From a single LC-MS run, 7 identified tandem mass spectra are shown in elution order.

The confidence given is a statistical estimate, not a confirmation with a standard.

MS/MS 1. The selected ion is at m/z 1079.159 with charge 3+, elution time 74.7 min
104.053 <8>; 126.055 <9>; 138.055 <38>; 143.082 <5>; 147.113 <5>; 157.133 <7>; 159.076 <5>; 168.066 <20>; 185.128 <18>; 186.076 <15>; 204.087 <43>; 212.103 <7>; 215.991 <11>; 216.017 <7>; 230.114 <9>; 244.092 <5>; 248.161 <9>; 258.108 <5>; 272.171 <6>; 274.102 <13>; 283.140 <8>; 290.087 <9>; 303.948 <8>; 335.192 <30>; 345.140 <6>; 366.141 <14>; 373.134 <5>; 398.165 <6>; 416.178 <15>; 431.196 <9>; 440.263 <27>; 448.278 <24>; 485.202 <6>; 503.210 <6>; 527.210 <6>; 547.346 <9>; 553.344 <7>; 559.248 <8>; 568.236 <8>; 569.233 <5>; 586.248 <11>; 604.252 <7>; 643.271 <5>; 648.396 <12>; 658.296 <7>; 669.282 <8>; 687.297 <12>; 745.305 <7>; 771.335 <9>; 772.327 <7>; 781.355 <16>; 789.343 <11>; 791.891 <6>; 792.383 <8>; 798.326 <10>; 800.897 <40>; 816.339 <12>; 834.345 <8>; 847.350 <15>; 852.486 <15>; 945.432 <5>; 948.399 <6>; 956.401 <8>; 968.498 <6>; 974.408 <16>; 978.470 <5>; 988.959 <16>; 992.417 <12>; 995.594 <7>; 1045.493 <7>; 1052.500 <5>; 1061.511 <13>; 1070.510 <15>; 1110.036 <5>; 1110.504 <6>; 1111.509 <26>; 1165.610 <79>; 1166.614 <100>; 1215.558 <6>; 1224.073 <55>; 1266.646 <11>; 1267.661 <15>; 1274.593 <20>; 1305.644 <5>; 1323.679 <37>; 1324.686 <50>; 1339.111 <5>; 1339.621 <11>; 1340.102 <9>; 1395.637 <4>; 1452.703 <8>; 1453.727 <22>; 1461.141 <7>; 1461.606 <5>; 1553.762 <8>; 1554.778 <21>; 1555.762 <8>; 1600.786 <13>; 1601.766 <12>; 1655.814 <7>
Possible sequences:
1. LAMDQETPMEISSSDPHGDQQENAALPAPR - probable, 90%
Mods: none; Protein match: E3 ubiquitin-protein ligase DTX3L (Dtx3l, Q3UIR3); Order not shown by the fragments: L1-A2, M3-D4, P8-M9, S13-D15, P16-A25, P27-A28, P29-R30
Ion assignments: 272.171 y2+ | 440.263 y4+ | 553.344 y5+ | 1600.786 y15+ | 800.897 y15++ | 945.432 y18++ | 988.959 y19++ | 1045.493 y20++ | 1110.036 y21++ | 1224.073 y23++ | 1274.593 y24++ | 1339.111 y25++ | 185.128 b2+ | 431.196 b4+ | 559.248 b5+ | 789.343 b7+ | 791.891 y15-H2O++ | 792.383 y15-NH3++ | 1215.558 y23-NH3++ | 771.335 b7-H2O+ | 772.327 b7-NH3+ | 157.133 a2+ | 373.134 internal DQE | 104.053 immonium M | 1339.621 y25++ 13C
Probably co-isolated: AASADSTTEGTPTDGFTVLSTK [z=2] - 143.082 b2+ | 147.113 y1+ | 230.114 b3+ | 248.161 y2+ | 335.192 y3+ | 416.178 b5+ | 448.278 y4+ | 503.210 b6+ | 547.346 y5+ | 648.396 y6+ | 834.345 b9+ | 852.486 y8+ | 992.417 b11+ | 1165.610 y11+ | 1323.679 y13+ | 1553.762 y15+

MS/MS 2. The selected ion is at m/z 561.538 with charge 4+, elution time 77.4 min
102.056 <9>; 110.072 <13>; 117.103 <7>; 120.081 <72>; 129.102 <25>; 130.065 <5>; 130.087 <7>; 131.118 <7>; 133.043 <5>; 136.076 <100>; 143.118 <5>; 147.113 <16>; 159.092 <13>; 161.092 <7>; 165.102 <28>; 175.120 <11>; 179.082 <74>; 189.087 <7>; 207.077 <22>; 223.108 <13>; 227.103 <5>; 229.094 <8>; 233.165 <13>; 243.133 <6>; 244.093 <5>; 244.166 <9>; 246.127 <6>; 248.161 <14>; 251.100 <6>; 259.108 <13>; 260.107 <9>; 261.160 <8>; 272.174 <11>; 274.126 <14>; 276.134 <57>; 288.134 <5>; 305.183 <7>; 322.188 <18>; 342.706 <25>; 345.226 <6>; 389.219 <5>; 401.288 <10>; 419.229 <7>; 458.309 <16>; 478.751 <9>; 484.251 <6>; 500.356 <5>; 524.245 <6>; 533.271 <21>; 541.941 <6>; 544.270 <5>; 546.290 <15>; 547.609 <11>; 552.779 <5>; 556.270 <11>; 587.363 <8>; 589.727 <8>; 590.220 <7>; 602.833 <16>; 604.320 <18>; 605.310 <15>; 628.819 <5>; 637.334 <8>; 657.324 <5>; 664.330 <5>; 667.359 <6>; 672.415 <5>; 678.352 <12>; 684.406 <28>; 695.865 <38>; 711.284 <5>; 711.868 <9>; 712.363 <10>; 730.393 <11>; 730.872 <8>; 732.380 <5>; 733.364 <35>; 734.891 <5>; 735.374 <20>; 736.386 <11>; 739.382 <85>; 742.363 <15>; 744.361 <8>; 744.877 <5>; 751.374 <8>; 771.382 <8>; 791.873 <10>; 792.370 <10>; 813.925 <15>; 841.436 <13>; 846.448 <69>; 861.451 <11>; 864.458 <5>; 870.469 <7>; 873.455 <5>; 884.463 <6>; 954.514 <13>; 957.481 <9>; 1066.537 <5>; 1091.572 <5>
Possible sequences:
1. TSEWIGTLVEQHRETLDTK - probable, 90%
Mods: none; Order not shown by the fragments: T1-S2, E3-W4, G6-T7, E10-D17
Ion assignments: 147.113 y1+ | 248.161 y2+ | 628.819 y10++ | 678.352 y11++ | 734.891 y12++ | 813.925 y14++ | 870.469 y15++ | 189.087 b2+ | 129.102 y1-H2O+ | 130.087 y1-NH3+ | 161.092 a2+ | 102.056 immonium E | 110.072 immonium H | 159.092 immonium W

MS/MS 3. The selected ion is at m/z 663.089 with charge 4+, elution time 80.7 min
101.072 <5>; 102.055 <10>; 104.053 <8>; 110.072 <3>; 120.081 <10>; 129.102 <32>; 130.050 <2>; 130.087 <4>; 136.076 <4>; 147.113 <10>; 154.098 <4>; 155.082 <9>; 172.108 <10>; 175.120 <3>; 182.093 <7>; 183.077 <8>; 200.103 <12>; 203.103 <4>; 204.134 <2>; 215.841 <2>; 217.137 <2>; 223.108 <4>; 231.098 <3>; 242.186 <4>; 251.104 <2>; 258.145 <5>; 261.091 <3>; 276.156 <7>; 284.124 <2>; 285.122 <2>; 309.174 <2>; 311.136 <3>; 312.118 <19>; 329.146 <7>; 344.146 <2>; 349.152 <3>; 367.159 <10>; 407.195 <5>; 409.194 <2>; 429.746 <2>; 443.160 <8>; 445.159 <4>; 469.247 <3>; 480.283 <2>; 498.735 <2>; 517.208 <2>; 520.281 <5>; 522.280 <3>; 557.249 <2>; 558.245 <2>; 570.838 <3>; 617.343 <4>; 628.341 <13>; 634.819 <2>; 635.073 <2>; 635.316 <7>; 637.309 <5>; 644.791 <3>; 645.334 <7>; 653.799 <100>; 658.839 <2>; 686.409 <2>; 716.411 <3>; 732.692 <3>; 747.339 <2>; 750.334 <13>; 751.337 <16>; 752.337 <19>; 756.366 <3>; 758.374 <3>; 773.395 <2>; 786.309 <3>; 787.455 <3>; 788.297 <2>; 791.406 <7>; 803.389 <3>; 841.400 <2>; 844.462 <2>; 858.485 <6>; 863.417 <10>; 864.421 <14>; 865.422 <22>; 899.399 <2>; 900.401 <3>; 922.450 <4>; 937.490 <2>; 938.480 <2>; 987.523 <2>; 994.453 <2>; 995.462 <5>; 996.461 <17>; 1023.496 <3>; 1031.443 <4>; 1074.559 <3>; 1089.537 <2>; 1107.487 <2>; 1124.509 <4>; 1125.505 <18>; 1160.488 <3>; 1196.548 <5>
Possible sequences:
1. LKTEGNEQMKLENFEAAVHLYGK - probable, 90%
Mods: none; Protein match: Small glutamine-rich tetratricopeptide repeat-containing protein alpha (Sgta, Q8BJU0); Order not shown by the fragments: T3-E4, G5-N13, L20-Y21
Ion assignments: 147.113 y1+ | 204.134 y2+ | 480.283 y4+ | 617.343 y5+ | 309.174 y5++ | 716.411 y6+ | 787.455 y7+ | 858.485 y8+ | 429.746 y8++ | 987.523 y9+ | 1089.537 y19++ | 803.389 y21+++ | 634.819 y22++++ | 242.186 b2+ | 758.374 b13++ | 129.102 y1-H2O+ | 130.087 y1-NH3+ | 658.839 p-NH3++++ | 101.072 immonium Q | 102.055 immonium E | 104.053 immonium M | 110.072 immonium H | 120.081 immonium F | 136.076 immonium Y | 635.073 y22++++ 13C
Probably co-isolated: QAEMLDDLMEK [z=2] - 200.103 b2+ | 276.156 y2+ | 329.146 b3+ | 407.195 y3+ | 520.281 y4+ | 750.334 y6+ | 863.417 y7+ | 994.453 y8+

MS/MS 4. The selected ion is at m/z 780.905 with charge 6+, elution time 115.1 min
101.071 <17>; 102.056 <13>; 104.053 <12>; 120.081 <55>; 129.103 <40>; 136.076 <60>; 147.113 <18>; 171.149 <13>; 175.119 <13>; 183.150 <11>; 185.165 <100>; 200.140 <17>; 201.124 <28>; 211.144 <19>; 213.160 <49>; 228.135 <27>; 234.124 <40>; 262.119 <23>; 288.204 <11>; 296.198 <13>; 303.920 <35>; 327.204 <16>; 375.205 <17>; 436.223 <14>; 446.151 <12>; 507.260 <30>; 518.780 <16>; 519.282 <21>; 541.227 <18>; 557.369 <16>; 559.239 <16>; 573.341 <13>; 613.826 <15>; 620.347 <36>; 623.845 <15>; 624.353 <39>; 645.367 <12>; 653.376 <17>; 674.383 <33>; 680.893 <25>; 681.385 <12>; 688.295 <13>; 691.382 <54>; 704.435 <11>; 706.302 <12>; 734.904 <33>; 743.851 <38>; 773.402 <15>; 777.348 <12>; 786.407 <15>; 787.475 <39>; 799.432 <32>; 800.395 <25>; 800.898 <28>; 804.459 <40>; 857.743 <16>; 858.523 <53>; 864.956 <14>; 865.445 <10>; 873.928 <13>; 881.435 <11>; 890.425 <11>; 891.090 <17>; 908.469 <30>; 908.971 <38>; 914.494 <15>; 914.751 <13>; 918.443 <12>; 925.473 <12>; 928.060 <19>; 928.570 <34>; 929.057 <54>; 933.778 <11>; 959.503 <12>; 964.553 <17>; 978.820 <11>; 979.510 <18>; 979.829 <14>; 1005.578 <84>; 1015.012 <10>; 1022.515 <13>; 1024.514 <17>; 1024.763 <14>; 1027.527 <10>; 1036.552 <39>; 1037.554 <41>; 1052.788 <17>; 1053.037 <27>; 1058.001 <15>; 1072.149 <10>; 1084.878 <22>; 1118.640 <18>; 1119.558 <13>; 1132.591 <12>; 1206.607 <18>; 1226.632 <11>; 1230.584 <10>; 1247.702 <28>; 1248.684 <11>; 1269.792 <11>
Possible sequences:
1. VLNFILQHVTYTSTEYYLHKVDTVSMEYESSVAKFPVTIK - probable, 90%
Mods: none; Protein match: Beta-1,4 N-acetylgalactosaminyltransferase 2 (B4galnt2, Q09199); Order not shown by the fragments: V1-L2, F4-V24, E29-K34, P36-I39
Ion assignments: 147.113 y1+ | 557.369 y5+ | 704.435 y6+ | 653.376 y12++ | 734.904 y13++ | 799.432 y14++ | 864.956 y15++ | 908.469 y16++ | 213.160 b2+ | 327.204 b3+ | 129.103 y1-H2O+ | 865.445 b15-NH3++ | 185.165 a2+ | 375.205 internal LNF | 101.071 immonium Q | 102.056 immonium E | 104.053 immonium M | 120.081 immonium F | 136.076 immonium Y | 908.971 y16++ 13C

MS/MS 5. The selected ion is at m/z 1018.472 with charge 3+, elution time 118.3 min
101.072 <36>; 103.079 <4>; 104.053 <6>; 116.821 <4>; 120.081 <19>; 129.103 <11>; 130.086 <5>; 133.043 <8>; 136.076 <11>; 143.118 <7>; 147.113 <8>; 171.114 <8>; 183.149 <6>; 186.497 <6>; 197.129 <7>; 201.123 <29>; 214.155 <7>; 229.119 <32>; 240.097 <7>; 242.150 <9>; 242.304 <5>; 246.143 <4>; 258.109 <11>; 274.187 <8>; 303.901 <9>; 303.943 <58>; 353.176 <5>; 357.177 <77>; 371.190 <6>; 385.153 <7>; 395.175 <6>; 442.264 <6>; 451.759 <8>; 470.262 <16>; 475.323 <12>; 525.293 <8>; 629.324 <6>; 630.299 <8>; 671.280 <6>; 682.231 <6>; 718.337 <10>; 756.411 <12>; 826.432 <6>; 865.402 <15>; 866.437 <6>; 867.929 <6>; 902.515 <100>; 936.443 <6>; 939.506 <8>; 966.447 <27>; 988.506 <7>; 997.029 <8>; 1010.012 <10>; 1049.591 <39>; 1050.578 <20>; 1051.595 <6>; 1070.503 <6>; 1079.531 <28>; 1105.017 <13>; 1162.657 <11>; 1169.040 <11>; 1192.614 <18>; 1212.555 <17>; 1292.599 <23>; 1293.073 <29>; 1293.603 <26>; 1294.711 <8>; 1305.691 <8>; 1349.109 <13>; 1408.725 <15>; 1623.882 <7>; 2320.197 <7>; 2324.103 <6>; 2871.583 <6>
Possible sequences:
1. VEQLC[+57.0215]SGAAYC[+57.0215]QFMDMLFPGC[+57.0215]ISLKK - probable, 90%
Mods: carbamidomethylation on C5, carbamidomethylation on C11 and carbamidomethylation on C21; Protein match: Microtubule-associated protein RP/EB family member 2 (Mapre2, Q8R001); Order not shown by the fragments: V1-E2, G7-A8, A9-M14, D15-M16, P19-I22, S23-K25
Ion assignments: 147.113 y1+ | 475.323 y4+ | 902.515 y8+ | 451.759 y8++ | 1049.591 y9+ | 525.293 y9++ | 1162.657 y10+ | 1408.725 y12+ | 1105.017 y18++ | 1169.040 y20++ | 1212.555 y21++ | 1292.599 y22++ | 1349.109 y23++ | 229.119 b2+ | 357.177 b3+ | 470.262 b4+ | 630.299 b5+ | 129.103 y1-H2O+ | 130.086 y1-NH3+ | 201.123 a2+ | 442.264 a4+ | 214.155 internal QL-CO | 240.097 internal EQ-H2O | 242.150 internal QL | 258.109 internal EQ | 371.190 internal EQL | 101.072 immonium Q | 104.053 immonium M | 120.081 immonium F | 133.043 immonium C(cam) | 136.076 immonium Y

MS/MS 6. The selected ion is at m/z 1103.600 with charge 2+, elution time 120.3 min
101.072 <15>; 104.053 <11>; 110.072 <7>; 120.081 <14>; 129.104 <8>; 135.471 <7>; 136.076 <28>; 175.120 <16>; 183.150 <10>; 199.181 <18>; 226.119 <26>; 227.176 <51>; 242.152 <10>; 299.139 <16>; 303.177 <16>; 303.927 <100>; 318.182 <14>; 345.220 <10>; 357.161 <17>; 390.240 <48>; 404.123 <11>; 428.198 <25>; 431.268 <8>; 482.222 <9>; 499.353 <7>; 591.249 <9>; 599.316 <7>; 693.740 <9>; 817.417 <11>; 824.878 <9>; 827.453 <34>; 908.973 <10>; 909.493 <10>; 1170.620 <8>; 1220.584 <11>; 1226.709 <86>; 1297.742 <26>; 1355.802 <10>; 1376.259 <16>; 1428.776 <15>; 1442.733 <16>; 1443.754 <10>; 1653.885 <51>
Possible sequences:
1. IIYYPQMAPVVITLVSDGAR - probable, 90%
Mods: none; Protein match: NAD(P)H pyrophosphatase NUDT13, mitochondrial (Nudt13, Q8JZU0); Order not shown by the fragments: P5-Q6, P9-D17, G18-A19
Ion assignments: 175.120 y1+ | 303.177 y3+ | 1226.709 y12+ | 1297.742 y13+ | 1428.776 y14+ | 1653.885 y16+ | 827.453 y16++ | 908.973 y17++ | 227.176 b2+ | 390.240 b3+ | 199.181 a2+ | 226.119 internal PQ | 357.161 internal PQM | 428.198 internal PQMA | 101.072 immonium Q | 104.053 immonium M | 136.076 immonium Y

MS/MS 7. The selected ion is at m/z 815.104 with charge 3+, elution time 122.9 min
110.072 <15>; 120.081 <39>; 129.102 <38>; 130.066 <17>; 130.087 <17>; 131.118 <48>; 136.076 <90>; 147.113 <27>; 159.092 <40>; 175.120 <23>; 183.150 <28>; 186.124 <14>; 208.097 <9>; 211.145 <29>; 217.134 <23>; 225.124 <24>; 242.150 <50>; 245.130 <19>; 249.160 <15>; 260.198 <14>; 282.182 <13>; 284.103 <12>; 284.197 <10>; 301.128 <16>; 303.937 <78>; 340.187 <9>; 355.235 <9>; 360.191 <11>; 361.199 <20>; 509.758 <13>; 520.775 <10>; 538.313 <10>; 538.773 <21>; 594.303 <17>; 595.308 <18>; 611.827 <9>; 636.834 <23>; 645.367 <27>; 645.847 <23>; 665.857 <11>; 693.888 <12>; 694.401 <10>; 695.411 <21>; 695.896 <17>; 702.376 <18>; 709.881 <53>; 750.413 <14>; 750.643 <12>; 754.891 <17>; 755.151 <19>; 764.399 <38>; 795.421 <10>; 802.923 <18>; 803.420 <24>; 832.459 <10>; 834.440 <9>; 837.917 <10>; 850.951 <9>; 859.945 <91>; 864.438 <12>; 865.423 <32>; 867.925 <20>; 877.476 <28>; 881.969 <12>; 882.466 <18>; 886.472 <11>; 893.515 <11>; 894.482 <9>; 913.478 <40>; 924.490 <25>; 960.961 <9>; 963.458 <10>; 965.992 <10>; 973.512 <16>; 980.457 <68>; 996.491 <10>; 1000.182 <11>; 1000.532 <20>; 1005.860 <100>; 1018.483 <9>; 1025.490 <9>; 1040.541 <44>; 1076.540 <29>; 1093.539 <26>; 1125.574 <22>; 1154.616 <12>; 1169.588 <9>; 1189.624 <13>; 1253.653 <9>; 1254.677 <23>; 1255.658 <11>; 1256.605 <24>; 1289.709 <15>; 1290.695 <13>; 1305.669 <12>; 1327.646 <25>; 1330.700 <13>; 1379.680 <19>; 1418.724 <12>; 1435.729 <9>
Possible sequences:
1. NEADRTLIYITLYISEC[+57.0215]LKK - probable, 90%
Mods: carbamidomethylation on C17; Protein match: Actin-related protein 2/3 complex subunit 3 (Arpc3, Q9JM76); Order not shown by the fragments: N1-I8, S15-K19
Ion assignments: 147.113 y1+ | 764.399 y6+ | 877.476 y7+ | 1040.541 y8+ | 520.775 y8++ | 1254.677 y10+ | 913.478 b8+ | 1076.540 b9+ | 538.773 b9++ | 1189.624 b10+ | 595.308 b10++ | 645.847 b11++ | 702.376 b12++ | 129.102 y1-H2O+ | 130.087 y1-NH3+ | 636.834 b11-H2O++ | 136.076 immonium Y
Probably co-isolated: GILAVAWSMADPELLLSC[+57.0215]GKDAK [z=3] - 284.197 b3+ | 355.235 b4+ | 1000.532 b10+ | 1330.700 y12+

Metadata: The sample analysed here came from Mus musculus. Sample details: genotype: wild type; health: healthy. The protein sample was treated with trypsin for digestion. The instrument was Q Exactive HF-X, and the fragmentation method was HCD.